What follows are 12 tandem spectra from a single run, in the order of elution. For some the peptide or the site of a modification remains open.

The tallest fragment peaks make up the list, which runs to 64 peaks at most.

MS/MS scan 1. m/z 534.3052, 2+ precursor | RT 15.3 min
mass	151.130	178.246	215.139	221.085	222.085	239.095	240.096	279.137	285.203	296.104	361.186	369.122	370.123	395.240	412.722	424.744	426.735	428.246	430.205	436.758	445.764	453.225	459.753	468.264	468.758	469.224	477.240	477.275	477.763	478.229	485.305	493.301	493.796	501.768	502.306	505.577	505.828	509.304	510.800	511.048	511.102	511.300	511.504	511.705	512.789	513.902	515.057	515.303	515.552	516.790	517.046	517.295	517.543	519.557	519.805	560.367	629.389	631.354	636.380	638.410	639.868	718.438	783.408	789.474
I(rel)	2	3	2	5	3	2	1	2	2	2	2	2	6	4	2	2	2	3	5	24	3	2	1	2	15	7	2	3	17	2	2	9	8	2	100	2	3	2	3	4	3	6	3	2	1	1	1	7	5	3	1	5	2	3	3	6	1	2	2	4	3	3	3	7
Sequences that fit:
* KRFKSAAM[Oxidation]L (confidence 90%)
Calculated mass: 1066.5957 Da
Error: +0.1 ppm
Share of listed intensity explained: 43%
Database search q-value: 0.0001
Organism: Homo sapiens
Fragment matches:
279.14: y2+
783.41: y7+
285.20: b2+
560.37: b4+
718.44: b6+
789.47: b7+
395.24: b7++
468.76: b8++
215.14: y2-CH4SO+
629.39: b5-H2O+
459.75: b8-H2O++
502.31: p-CH4SO++

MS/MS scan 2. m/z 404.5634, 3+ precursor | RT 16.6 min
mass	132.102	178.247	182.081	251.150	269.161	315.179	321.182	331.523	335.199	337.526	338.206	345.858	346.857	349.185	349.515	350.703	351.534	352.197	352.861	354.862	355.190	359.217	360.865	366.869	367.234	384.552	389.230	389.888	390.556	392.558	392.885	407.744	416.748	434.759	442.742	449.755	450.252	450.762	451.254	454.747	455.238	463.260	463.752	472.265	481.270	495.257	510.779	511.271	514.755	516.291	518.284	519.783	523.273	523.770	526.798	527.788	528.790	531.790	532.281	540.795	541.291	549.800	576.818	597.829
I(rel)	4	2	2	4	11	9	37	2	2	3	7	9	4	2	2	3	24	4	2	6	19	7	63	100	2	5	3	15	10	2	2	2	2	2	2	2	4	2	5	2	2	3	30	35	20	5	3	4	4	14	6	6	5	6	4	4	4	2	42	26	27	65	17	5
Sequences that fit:
* RRFTRPEHL (confidence 99%)
Calculated mass: 1210.6683 Da
Error: +0.0 ppm
Share of listed intensity explained: 25%
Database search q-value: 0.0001
Fragment matches:
132.10: y1+
269.16: y2+
495.26: y4+
359.22: b5++
407.74: b6++
472.27: b7++
540.80: b8++
251.15: y2-H2O+
519.78: y8-NH3++
350.70: b5-NH3++
463.26: b7-H2O++
463.75: b7-NH3++
531.79: b8-H2O++
532.28: b8-NH3++

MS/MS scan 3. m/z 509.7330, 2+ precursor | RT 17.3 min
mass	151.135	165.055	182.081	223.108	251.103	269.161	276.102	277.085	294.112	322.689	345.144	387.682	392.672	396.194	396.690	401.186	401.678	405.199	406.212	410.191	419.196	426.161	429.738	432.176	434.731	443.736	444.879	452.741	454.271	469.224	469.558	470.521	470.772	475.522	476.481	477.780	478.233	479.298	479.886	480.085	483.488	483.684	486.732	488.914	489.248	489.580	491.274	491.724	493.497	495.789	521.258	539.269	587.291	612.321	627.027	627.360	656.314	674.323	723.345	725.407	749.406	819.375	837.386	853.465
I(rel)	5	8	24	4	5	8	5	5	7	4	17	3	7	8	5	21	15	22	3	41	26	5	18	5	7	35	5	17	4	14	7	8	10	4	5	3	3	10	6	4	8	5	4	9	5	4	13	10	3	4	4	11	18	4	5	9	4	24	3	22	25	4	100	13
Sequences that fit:
* SARGSQSYY (confidence 90%)
Calculated mass: 1017.4516 Da
Error: -0.1 ppm
Share of listed intensity explained: 36%
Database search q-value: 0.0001
Organism: Homo sapiens
Fragment matches:
182.08: y1+
345.14: y2+
432.18: y3+
587.29: b6+
674.32: b7+
837.39: b8+
419.20: b8++
656.31: b7-H2O+
819.38: b8-H2O+
410.19: b8-H2O++

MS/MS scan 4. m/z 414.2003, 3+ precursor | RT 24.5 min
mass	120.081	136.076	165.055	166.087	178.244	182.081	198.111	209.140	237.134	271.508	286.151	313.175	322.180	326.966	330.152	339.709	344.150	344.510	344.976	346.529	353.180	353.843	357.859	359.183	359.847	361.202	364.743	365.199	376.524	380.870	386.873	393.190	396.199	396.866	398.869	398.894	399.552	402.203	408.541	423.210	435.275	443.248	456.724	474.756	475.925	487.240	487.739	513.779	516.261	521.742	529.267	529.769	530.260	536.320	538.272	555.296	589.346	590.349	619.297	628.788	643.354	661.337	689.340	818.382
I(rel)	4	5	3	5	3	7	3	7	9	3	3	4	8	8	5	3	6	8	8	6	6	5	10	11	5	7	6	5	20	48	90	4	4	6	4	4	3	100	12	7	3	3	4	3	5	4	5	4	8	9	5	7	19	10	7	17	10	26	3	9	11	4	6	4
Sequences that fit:
* REHEGRFFY (confidence 90%)
Calculated mass: 1239.5785 Da
Error: +0.5 ppm
Share of listed intensity explained: 11%
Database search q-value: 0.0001
Organism: Homo sapiens
Fragment matches:
182.08: y1+
689.34: y5+
818.38: y6+
286.15: b2+
423.21: b3+
456.72: b7++
530.26: b8++
521.74: b8-NH3++
120.08: F immonium
136.08: Y immonium

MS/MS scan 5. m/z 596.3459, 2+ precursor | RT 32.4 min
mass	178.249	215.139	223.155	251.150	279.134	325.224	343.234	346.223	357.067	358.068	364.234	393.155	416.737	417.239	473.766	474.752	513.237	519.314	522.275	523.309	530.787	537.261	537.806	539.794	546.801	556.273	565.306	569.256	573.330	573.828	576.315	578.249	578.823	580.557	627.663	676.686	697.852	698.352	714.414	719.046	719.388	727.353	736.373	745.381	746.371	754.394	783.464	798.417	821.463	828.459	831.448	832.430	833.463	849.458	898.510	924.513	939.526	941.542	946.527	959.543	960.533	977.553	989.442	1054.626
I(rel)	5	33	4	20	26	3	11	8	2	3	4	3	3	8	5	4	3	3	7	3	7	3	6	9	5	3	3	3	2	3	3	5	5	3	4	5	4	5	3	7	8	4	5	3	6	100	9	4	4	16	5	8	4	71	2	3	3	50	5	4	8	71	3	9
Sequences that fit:
* HLINSNGIKPV (confidence 99%)
Calculated mass: 1190.6772 Da
Error: +0.1 ppm
Share of listed intensity explained: 54%
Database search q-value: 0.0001
Organism: Homo sapiens
Fragment matches:
215.14: y2+
343.23: y3+
714.41: y7+
828.46: y8+
941.54: y9+
1054.63: y10+
251.15: b2+
364.23: b3+
565.31: b5+
736.37: b7+
849.46: b8+
977.55: b9+
537.81: b10++
325.22: y3-H2O+
924.51: y9-NH3+
346.22: b3-H2O+
831.45: b8-H2O+
832.43: b8-NH3+
959.54: b9-H2O+
960.53: b9-NH3+
223.16: a2+
821.46: a8+

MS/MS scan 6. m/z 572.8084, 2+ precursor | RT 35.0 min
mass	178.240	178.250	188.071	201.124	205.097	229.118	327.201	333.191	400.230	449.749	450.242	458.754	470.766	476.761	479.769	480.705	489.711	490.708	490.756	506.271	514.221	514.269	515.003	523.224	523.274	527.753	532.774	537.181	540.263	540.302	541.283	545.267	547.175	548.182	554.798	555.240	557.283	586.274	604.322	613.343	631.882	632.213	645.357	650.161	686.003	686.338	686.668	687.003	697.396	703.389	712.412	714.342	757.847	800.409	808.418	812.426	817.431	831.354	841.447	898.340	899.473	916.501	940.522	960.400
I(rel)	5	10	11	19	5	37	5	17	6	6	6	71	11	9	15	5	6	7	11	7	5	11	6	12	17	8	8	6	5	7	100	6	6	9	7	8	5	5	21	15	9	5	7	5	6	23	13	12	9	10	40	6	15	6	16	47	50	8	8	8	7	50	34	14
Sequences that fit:
* VEVNVRDKW (confidence 99%)
Calculated mass: 1143.6037 Da
Error: -1.2 ppm
Share of listed intensity explained: 47%
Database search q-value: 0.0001
Organism: Homo sapiens
Fragment matches:
205.10: y1+
333.19: y2+
604.32: y4+
703.39: y5+
817.43: y6+
916.50: y7+
458.75: y7++
523.27: y8++
229.12: b2+
697.40: b6+
812.43: b7+
940.52: b8+
470.77: b8++
800.41: y6-NH3+
899.47: y7-NH3+
449.75: y7-H2O++
450.24: y7-NH3++
514.27: y8-H2O++
201.12: a2+
400.23: internal RDK

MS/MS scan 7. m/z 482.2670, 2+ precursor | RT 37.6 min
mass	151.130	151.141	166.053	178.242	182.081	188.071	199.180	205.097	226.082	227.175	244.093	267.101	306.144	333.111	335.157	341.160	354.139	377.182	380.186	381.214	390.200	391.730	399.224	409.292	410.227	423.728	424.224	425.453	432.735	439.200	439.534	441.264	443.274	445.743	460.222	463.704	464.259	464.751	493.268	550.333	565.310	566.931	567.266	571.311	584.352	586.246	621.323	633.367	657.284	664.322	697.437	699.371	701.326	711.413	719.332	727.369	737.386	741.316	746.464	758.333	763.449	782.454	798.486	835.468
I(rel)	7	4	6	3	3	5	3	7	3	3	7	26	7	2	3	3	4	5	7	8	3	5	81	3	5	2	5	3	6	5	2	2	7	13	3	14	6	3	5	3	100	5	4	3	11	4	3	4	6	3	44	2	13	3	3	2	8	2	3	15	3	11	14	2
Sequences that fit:
* AEAAALRVY (confidence 45%)
* GRTGVLITM[Oxidation] (confidence 20%)
* something unlisted (confidence 35%)
The evidence is split between these peptides.
Fragment matches for the first candidate:
182.08: y1+
550.33: y4+
763.45: y7+
782.45: b8+
391.73: b8++

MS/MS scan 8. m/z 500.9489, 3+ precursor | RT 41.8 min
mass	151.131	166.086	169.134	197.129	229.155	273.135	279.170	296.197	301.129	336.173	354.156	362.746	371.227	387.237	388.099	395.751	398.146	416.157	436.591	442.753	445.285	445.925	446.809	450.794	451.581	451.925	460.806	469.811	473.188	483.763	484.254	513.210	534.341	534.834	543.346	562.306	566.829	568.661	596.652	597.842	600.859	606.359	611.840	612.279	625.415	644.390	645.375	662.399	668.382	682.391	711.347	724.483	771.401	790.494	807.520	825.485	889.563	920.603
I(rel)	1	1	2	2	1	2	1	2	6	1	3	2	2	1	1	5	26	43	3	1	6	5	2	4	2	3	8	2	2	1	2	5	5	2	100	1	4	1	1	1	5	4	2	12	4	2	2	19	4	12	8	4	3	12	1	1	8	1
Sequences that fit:
* HYDPVVKQRVLF (confidence 99%)
Calculated mass: 1499.8249 Da
Error: -0.0 ppm
Share of listed intensity explained: 80%
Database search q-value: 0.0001
Organism: Homo sapiens
Fragment matches:
166.09: y1+
279.17: y2+
534.34: y4+
662.40: y5+
790.49: y6+
395.75: y6++
889.56: y7+
445.29: y7++
543.35: y9++
600.86: y10++
682.39: y11++
301.13: b2+
416.16: b3+
513.21: b4+
612.28: b5+
711.35: b6+
484.25: b8++
562.31: b9++
611.84: b10++
668.38: b11++
645.38: y5-NH3+
387.24: y6-NH3++
534.83: y9-NH3++
398.15: b3-H2O+
273.14: a2+
169.13: internal PV-CO
197.13: internal PV
296.20: internal PVV

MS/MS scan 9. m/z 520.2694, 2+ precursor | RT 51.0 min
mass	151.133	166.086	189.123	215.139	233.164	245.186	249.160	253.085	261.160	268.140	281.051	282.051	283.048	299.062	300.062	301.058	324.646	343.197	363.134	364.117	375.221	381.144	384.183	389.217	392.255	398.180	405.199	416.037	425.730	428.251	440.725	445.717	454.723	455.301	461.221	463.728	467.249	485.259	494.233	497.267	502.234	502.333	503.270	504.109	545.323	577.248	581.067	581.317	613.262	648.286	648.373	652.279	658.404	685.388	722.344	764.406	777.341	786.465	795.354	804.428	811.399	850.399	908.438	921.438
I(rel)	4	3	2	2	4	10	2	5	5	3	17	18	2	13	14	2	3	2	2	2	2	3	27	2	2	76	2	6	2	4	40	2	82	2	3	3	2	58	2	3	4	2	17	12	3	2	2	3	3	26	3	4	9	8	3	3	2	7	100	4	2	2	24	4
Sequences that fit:
* [Gln->pyro-Glu]-QRHDGAFLI (confidence 99%)
Calculated mass: 1038.5247 Da
Error: -0.4 ppm
Share of listed intensity explained: 50%
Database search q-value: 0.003
Organism: Homo sapiens
Fragment matches:
245.19: y2+
392.26: y3+
268.14: b2+
405.20: b3+
577.25: b5+
648.29: b6+
324.65: b6++
795.35: b7+
398.18: b7++
908.44: b8+
454.72: b8++
777.34: b7-H2O+
445.72: b8-H2O++
233.16: internal FL-CO
261.16: internal FL
389.22: internal GAFL

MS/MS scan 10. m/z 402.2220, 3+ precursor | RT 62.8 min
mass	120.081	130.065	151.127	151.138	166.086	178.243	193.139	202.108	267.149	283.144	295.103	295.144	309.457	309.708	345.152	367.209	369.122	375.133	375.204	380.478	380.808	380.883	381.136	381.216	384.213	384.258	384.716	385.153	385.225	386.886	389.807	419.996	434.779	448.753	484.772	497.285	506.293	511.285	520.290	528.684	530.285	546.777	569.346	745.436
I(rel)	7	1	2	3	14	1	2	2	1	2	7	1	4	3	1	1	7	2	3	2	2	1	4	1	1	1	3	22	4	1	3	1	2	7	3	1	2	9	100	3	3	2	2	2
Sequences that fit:
* FFKRIFEAF (confidence 90%)
Calculated mass: 1203.6441 Da
Error: +0.1 ppm
Share of listed intensity explained: 55%
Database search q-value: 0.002
Organism: Homo sapiens
Fragment matches:
166.09: y1+
295.14: b2+
484.77: b7++
520.29: b8++
511.29: b8-H2O++
267.15: a2+
120.08: F immonium

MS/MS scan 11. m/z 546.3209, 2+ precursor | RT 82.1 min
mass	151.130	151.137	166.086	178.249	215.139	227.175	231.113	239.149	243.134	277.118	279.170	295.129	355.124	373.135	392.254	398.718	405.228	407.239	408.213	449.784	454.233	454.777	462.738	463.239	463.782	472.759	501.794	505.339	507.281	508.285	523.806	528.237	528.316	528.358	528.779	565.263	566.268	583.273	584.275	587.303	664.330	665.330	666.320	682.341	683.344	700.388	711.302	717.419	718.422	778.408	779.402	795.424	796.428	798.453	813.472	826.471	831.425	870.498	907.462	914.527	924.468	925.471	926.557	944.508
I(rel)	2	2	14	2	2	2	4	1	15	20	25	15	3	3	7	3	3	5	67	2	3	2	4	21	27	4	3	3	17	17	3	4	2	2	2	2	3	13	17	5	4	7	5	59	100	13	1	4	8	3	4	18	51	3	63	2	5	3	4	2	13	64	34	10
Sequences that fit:
* ELTDKLLIF (confidence 45%)
* MRELGLLIF (confidence 25%)
* MGRKNLLIF (confidence 20%)
* MRDAIILIF (confidence 10%)
The evidence is split between these peptides.
Fragment matches for the first candidate:
166.09: y1+
279.17: y2+
392.25: y3+
505.34: y4+
243.13: b2+
587.30: b5+
700.39: b6+
813.47: b7+
407.24: b7++
926.56: b8+
463.78: b8++
454.78: b8-H2O++
215.14: a2+
Probably mixed in: EENPIVLEF (2+, m/z 545.28): y2+ 295.13, b3+ 373.14, y3+ 408.21, y4+ 507.28, b5+ 583.27, b6+ 682.34, y6+ 717.42, b7+ 795.42, b8+ 924.47

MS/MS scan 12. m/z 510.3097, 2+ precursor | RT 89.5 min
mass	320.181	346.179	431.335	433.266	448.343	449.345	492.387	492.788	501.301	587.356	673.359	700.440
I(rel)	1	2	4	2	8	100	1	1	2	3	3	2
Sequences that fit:
* FLNIVLTTV (confidence 90%)
Calculated mass: 1018.6063 Da
Error: -1.4 ppm
Share of listed intensity explained: 8%
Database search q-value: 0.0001
Organism: Homo sapiens
Fragment matches:
320.18: y3+
433.27: y4+
587.36: b5+
700.44: b6+
501.30: p-H2O++

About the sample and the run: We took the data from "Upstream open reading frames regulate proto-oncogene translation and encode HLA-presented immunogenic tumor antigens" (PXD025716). The sample originates from Homo sapiens. Experimental condition: material: CD34-enriched hematopoietic progenitor cells from mobilized blood; clinical group: benign (no hematological malignancy); extract: HLA class I peptides (W6/32 immunoaffinity); method: nano-LC-MS/MS, Orbitrap Fusion Lumos, CID, positive. Measurement was carried out with no protease digestion. Ions fragmented via CID.